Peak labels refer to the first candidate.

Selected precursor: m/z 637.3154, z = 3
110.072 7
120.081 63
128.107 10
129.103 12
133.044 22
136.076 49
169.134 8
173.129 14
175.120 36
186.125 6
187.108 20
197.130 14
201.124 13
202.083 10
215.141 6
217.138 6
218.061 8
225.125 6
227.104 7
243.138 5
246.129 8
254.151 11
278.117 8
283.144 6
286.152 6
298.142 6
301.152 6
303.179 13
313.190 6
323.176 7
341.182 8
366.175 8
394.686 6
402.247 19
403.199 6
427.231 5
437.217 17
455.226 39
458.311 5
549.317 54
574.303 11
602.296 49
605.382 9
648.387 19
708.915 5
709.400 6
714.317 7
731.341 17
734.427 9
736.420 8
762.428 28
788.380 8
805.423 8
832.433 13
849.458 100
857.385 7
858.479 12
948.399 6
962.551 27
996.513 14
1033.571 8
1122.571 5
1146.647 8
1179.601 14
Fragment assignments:
- y1 +R, 175.120
- y2 +Q, 303.179
- y3 +V, 402.247
- y4 +F, 549.317
- y5 +V, 648.387
- y6 +N, 762.428
- y7 +S, 849.458
- y8 +I, 962.551
- y9 +C(cam), 1122.571
- y10 +G, 1179.601
- b2 +(+26)-LG, 197.130
- b3 +G, 254.151
- b4 +S, 341.182
- b5 +N, 455.226
- b6 +F, 602.296
- b7 +E, 731.341
- b9 +GC(cam), 948.399
- y2-NH3, 286.152
- y7-NH3, 832.433
- b4-H2O, 323.176
- b5-H2O, 437.217
- b7-NH3, 714.317
- a2, 169.134
- a4, 313.190
- a5, 427.231
- a6, 574.303
- int(IS-CO), 173.129
- int(IS), 201.124
- int(SN), 202.083
- int(GC(cam)), 218.061
- int(SNV-H2O), 283.144
- int(SNV), 301.152
- immonium F, 120.081
- immonium C(cam), 133.044
Best hit: (+26)-LGGSNFEGC(cam)ISNVFVQR (90%)
Intensity explained: 71%
Cleavages seen: 15 of 16
Source protein: Laminin subunit alpha-3 (LAMA3, Q16787)
Position in protein: 2887-2903
Organism: Homo sapiens
Measured neutral mass: 1908.924 Da
Order not shown by the fragments: L1-G2

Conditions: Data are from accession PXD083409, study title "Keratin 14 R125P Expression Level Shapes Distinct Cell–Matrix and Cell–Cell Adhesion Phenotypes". Sampled organism(s): Homo sapiens. The sample: material: integrin adhesion complexes from keratinocytes; time: 72 h culture; extract: DTBP-crosslinked integrin adhesion complex isolation, in-gel trypsin digestion. Peptides were produced with trypsin as the protease. Spectra were acquired on Q Exactive HF.